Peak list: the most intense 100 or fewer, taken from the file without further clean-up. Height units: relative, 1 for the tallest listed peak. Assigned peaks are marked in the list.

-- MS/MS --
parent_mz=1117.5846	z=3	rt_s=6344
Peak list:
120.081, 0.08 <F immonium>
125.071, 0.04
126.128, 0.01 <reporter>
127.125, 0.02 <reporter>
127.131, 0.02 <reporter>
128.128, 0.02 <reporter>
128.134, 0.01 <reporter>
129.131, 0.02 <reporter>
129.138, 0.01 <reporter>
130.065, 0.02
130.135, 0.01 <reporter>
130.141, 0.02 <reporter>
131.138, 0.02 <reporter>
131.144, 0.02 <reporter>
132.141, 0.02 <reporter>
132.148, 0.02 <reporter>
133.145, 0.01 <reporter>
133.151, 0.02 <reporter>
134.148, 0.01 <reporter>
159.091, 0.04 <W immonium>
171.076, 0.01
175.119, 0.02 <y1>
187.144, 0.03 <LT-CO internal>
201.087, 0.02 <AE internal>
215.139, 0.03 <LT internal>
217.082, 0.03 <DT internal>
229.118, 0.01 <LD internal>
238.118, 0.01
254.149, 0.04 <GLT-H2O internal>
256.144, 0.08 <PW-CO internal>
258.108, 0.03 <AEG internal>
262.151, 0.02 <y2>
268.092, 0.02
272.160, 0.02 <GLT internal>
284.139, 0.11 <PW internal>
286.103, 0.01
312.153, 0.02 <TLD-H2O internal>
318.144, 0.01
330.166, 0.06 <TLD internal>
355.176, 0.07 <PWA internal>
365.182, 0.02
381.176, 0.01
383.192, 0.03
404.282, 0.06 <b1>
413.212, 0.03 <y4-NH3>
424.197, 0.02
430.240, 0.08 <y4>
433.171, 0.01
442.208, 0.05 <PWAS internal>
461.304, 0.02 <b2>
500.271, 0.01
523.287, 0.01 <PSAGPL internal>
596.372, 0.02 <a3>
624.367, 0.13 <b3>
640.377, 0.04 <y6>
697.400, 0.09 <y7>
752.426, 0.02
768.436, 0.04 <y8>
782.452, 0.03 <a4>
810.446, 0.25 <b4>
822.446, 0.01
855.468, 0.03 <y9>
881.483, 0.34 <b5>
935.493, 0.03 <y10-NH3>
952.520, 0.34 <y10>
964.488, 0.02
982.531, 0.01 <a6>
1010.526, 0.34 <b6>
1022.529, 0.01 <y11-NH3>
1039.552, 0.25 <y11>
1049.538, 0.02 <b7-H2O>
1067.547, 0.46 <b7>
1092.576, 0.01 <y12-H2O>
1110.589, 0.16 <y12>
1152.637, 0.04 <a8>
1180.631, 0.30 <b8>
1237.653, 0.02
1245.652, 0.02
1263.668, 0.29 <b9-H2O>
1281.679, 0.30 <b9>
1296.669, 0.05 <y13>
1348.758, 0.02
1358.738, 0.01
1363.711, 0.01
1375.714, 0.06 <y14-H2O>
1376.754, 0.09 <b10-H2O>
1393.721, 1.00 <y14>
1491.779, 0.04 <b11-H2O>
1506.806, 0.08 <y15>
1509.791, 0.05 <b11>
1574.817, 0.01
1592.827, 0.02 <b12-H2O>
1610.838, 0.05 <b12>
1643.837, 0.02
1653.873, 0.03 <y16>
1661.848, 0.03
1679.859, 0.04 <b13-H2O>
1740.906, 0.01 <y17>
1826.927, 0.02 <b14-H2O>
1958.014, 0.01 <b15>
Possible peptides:
1. (+304.21)-VGYWAEGLTLDTSFIPWASPSAGPLPASR, probability 0.99
Modified residues: a TMTpro tag on the N-terminus
Precursor mass error: +0.4 ppm
Intensity explained: 93%
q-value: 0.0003
Protein match: Metabotropic glutamate receptor 2 (Grm2, P31421)
Residues: 471-499
Protein's organism: Rattus norvegicus

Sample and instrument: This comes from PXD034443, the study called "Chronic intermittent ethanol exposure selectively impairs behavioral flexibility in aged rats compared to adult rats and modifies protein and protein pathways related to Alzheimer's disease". Organism: Rattus norvegicus. Sample conditions: material: hippocampus; time: young adult (8 weeks old at start); tmt mix: ethanol gavage and water gavage rats; fraction: 15. The proteins underwent trypsin digestion. Data were collected on Q Exactive HF.